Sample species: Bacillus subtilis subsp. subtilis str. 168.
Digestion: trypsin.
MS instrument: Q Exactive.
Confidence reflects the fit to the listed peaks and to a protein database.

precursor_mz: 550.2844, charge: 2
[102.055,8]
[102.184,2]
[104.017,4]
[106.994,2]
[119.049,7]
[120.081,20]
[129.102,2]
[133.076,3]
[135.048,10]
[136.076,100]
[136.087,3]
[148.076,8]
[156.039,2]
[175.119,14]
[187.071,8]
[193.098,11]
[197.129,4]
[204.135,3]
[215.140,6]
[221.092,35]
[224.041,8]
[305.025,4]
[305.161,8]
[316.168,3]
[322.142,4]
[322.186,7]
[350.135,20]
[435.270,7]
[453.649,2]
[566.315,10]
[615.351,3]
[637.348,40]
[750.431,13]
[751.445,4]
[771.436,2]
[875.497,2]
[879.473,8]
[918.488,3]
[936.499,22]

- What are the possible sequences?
  YGEIAMIFR, probability 99%

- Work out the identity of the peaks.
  {"102.055": "E immonium", "120.081": "F immonium", "136.076": "Y immonium", "175.119": "y1", "187.071": "int(GE)", "193.098": "a2", "221.092": "b2", "305.161": "y2-NH3", "316.168": "int(IAM)", "322.142": "a3", "322.186": "y2", "350.135": "b3", "435.270": "y3", "566.315": "y4", "637.348": "y5", "750.431": "y6", "879.473": "y7", "918.488": "y8-H2O", "936.499": "y8"}

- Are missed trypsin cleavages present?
  None.

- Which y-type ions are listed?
  y1, y2, y3, y4, y5, y6, y7 and y8.

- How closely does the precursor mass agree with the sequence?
  Error +0.9 ppm vs. calculated m/z 550.2839.

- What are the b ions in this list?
  b2 and b3.